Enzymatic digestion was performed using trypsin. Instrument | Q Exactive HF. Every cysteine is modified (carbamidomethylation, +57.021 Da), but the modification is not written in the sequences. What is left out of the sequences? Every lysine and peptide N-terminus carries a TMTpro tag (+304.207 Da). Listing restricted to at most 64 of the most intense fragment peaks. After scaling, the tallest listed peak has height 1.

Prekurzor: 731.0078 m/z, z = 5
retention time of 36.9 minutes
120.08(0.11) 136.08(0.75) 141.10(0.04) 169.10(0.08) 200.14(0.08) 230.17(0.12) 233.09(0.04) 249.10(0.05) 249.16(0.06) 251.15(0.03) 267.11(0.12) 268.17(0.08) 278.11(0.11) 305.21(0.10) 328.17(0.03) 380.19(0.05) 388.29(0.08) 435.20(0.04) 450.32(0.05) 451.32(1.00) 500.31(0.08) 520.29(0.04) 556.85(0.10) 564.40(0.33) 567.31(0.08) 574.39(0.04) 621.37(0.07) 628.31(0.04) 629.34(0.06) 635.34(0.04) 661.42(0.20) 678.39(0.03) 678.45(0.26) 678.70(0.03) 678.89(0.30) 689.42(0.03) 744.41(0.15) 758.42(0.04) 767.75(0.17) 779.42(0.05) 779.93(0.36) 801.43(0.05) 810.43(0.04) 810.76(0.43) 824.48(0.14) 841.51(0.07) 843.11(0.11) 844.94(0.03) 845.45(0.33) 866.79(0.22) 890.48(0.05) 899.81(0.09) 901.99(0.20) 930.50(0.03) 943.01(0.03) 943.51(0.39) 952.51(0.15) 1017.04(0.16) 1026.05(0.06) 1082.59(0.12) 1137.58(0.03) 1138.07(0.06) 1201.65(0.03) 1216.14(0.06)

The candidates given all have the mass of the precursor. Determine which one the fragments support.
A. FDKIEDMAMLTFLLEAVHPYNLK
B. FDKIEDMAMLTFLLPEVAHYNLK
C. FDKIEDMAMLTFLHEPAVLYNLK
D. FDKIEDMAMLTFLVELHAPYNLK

C
Looking at matched b and y ions, we get 16 for A, 16 for B, 21 for C and 16 for D.

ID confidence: 0.99
Peak identities: 120.08: Imm-F, 136.08: Imm-Y, 141.10: internal PA-CO, 169.10: internal PA, 249.10: internal HE-H2O, 251.15: internal LH, 267.11: internal HE, 268.17: internal PAV, 278.11: internal YN, 305.21: cleaved tag, 380.19: internal LHE, 435.20: internal HEPA, 451.32: y1, 500.31: b3^2, 556.85: b4^2, 564.40: y2, 567.31: b2, 621.37: b5^2, 661.42: y3-NH3, 678.45: y3, 678.89: b6^2, 744.41: b7^2, 767.75: b14^3, 779.93: b8^2, 810.76: b15^3, 824.48: y4-NH3, 841.51: y4, 843.11: b16^3, 845.45: b9^2, 866.79: b17^3, 899.81: b18^3, 901.99: b10^2, 943.51: b11-H2O^2, 952.51: b11^2, 1017.04: b12-H2O^2, 1026.05: b12^2, 1082.59: b13^2